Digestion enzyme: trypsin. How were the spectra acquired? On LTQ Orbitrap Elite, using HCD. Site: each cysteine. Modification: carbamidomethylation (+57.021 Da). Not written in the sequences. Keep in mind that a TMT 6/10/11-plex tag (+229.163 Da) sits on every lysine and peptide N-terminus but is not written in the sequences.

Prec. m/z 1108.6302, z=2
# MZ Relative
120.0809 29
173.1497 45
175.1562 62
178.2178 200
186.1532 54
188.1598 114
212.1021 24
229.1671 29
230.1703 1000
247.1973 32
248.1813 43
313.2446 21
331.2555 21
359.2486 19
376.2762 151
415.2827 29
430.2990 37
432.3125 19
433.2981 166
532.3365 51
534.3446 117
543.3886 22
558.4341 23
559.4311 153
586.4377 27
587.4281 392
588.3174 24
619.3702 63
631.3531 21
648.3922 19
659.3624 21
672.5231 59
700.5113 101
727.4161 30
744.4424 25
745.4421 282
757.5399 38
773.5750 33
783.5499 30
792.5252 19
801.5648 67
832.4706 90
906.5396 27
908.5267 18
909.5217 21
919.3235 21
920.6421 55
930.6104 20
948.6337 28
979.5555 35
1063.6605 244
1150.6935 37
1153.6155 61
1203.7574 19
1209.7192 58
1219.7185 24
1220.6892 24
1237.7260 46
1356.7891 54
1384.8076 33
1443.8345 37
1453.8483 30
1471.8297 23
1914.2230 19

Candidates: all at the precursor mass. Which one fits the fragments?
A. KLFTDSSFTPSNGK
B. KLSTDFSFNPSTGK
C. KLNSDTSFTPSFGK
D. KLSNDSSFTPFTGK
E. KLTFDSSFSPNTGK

E (KLTFDSSFSPNTGK). b and y ions matched in the spectrum: 13 for A, 11 for B, 4 for C, 5 for D and 18 for E.

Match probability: 0.99
What each peak is:
120.0809 → F immonium
212.1021 → internal PN
230.1703 → tag ion
359.2486 → y1-NH3
376.2762 → y1
433.2981 → y2
534.3446 → y3
559.4311 → a1
587.4281 → b1
619.3702 → b7++
631.3531 → y4-NH3
648.3922 → y4
672.5231 → a2
700.5113 → b2
727.4161 → b9-H2O++
745.4421 → y5
773.5750 → a3
783.5499 → b3-H2O
801.5648 → b3
832.4706 → y6
920.6421 → a4
930.6104 → b4-H2O
948.6337 → b4
979.5555 → y7
1063.6605 → b5
1150.6935 → b6
1153.6155 → y9
1219.7185 → b7-H2O
1220.6892 → b7-NH3
1237.7260 → b7
1384.8076 → b8
1443.8345 → a9
1471.8297 → b9